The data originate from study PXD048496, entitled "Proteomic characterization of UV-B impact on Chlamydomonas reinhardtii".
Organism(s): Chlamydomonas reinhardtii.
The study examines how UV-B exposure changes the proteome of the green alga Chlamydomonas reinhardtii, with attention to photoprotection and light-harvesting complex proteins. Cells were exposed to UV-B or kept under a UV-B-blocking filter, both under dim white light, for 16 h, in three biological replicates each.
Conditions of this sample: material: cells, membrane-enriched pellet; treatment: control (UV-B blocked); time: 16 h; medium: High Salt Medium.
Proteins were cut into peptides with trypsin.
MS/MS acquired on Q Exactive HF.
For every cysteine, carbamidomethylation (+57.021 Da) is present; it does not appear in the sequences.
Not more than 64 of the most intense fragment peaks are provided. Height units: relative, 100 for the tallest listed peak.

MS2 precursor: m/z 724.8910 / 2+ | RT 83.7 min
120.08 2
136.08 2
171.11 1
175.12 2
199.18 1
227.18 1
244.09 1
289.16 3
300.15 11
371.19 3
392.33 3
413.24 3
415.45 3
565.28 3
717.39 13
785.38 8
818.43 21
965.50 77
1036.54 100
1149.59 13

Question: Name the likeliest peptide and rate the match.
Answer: ADLLAFTSLVENR, high, 99%

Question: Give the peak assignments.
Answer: 120.08 imm(F); 175.12 y1; 199.18 LL-CO internal; 227.18 LL internal; 244.09 EN internal; 289.16 y2; 300.15 b3; 413.24 b4; 717.39 y6; 818.43 y7; 965.50 y8; 1036.54 y9

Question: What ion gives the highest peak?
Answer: Ion y9 is the peak at m/z 1036.54: the last 9 residues (AFTSLVENR), charge 1+.

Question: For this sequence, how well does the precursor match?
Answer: We calculate m/z 724.8908, so the error is +0.2 ppm.